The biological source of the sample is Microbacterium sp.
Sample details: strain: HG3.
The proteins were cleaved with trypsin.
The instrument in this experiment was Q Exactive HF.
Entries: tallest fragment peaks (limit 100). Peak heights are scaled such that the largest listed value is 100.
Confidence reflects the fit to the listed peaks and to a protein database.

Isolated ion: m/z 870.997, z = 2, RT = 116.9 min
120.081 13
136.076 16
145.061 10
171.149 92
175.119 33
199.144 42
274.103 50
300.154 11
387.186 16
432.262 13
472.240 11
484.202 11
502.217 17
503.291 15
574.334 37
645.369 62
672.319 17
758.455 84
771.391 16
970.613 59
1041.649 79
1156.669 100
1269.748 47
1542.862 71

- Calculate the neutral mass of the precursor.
  Mass (neutral) 1739.979 Da, computed as (m/z − 1.00728) × 2.

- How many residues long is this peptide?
  A total of 18 residues.

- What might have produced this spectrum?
  VVSGELDAVILAAAGLSR
Assignment confidence: very high
Alternative assignments: none

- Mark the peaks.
  1156.669 is y12; 171.149 is a2; 758.455 is y8; 1041.649 is y11; 1542.862 is y16; 645.369 is y7; 970.613 is y10; 274.103 is internal-SGE; 1269.748 is y13; 199.144 is b2; 574.334 is y6; 175.119 is y1; 387.186 is internal-SGEL; 771.391 is b8; 503.291 is y5; 432.262 is y4; 300.154 is internal-GEL; 472.240 is b5; 145.061 is internal-SG

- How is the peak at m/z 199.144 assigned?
  At m/z 199.144 the ion is b2, which denotes the first 2 residues (VV), charge 1+.

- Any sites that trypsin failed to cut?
  No missed cleavages.